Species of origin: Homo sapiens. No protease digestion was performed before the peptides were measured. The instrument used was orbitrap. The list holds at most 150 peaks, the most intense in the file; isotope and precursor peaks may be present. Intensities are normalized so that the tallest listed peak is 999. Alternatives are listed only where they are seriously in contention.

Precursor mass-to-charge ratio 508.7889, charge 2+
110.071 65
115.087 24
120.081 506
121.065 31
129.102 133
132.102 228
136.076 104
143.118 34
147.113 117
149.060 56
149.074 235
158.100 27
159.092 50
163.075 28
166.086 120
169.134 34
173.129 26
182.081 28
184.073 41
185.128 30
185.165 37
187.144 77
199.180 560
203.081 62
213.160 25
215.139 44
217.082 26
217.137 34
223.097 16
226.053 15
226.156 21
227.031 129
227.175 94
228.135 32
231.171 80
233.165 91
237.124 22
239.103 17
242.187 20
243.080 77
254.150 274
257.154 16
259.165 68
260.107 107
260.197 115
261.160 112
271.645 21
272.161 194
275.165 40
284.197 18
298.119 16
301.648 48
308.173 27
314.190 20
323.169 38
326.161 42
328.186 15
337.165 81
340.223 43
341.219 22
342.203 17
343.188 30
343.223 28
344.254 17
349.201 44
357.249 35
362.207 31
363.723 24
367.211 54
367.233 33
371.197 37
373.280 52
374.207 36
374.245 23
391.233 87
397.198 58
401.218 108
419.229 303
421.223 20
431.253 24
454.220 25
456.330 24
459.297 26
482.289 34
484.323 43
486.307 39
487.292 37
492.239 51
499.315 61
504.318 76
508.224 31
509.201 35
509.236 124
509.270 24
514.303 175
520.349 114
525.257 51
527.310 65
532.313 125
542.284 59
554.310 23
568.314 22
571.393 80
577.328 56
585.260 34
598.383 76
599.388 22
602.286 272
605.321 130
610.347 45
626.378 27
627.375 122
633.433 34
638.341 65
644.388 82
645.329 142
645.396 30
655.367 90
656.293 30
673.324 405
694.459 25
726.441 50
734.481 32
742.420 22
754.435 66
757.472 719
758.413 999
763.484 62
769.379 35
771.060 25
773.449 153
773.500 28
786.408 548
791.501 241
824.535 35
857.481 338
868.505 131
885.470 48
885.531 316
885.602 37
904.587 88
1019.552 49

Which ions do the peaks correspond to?
132.102 y1 +L, 231.171 y2 +V, 344.254 y3 +L, 571.393 y5 +RA, 757.472 y6 +W, 885.531 y7 +Q, 260.107 b2 +MQ, 602.286 b4 +WR, 301.648 b4^2, 673.324 b5 +A, 337.165 b5^2, 786.408 b6 +L, 885.470 b7 +V, 213.160 y2-H2O, 868.505 y7-NH3, 243.080 b2-NH3, 585.260 b4-NH3, 656.293 b5-NH3, 769.379 b6-NH3, 645.329 a5, 758.413 a6, 857.481 a7, 527.310 int(WRAL), 542.284 int(QWRA), 159.092 imm(W)

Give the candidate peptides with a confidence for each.
MQWRALVL (0.99)
Likely interfering peptide: IIGTIFIIK (2+), giving 147.113 y1, 227.175 b2, 260.197 y2, 284.197 b3, 373.280 y3, 520.349 y4, 633.433 y5, 645.396 b6, 734.481 y6, 791.501 y7, 904.587 y8